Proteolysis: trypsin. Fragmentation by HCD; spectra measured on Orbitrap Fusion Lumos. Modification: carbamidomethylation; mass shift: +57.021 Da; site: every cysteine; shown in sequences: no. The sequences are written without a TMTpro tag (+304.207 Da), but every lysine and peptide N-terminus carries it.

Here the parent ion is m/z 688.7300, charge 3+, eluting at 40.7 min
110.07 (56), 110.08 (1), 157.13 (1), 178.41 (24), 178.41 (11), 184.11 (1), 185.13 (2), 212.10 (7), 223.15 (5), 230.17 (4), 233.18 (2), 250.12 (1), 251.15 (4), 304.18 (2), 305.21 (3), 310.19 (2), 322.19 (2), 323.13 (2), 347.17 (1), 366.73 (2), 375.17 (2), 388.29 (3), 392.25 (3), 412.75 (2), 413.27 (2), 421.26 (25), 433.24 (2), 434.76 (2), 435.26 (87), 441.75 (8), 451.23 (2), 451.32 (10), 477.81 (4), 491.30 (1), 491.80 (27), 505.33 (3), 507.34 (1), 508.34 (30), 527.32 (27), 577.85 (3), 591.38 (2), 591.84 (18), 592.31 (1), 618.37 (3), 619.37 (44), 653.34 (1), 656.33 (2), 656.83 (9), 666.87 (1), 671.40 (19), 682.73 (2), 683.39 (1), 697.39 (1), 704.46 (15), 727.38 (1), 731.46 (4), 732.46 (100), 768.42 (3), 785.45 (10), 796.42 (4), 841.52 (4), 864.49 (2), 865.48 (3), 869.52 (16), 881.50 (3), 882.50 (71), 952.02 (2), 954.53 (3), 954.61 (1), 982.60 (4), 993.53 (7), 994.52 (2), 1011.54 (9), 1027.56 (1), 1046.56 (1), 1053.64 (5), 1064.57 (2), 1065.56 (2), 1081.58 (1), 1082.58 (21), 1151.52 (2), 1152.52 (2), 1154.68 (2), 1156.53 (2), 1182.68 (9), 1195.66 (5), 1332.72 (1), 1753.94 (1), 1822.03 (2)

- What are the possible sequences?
  SLNIHIAEPNYGK (confidence 0.99)

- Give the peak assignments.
  y1 at 451.32; y2 at 508.34; y3 at 671.40; y4 at 785.45; y5 at 882.50; y5²⁺ at 441.75; y6 at 1011.54; y7 at 1082.58; y8 at 1195.66; y9 at 1332.72; y9²⁺ at 666.87; b1 at 392.25; b2 at 505.33; b3 at 619.37; b4 at 732.46; b5 at 869.52; b5²⁺ at 435.26; b6 at 982.60; b6²⁺ at 491.80; b7 at 1053.64; b7²⁺ at 527.32; b8 at 1182.68; b8²⁺ at 591.84; b10²⁺ at 697.39; y4-NH3 at 768.42; y5-NH3 at 865.48; y5-NH3²⁺ at 433.24; y6-H2O at 993.53; y6-NH3 at 994.52; y7-H2O at 1064.57; y7-NH3 at 1065.56; a3 at 591.38; a4 at 704.46; a5 at 841.52; a6 at 954.61; a8 at 1154.68; parent-H2O³⁺ at 682.73; internal-IA-CO at 157.13; internal-PN-CO at 184.11; internal-IA at 185.13; internal-PN at 212.10; internal-IH-CO at 223.15; internal-IH at 251.15; internal-HIA at 322.19; internal-PNY at 375.17; internal-HIAE at 451.23; imm(H) at 110.07; whole tag at 305.21

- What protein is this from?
  Ribonucleoside-diphosphate reductase large subunit (RRM1, P23921), residues 707 to 719.

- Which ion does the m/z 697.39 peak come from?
  Ion: b10²⁺. m/z: 697.39. Corresponds to the first 10 residues (SLNIHIAEPN), charge 2+.

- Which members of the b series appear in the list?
  b1, b2, b3, b4, b5, b6, b7, b8 and b10.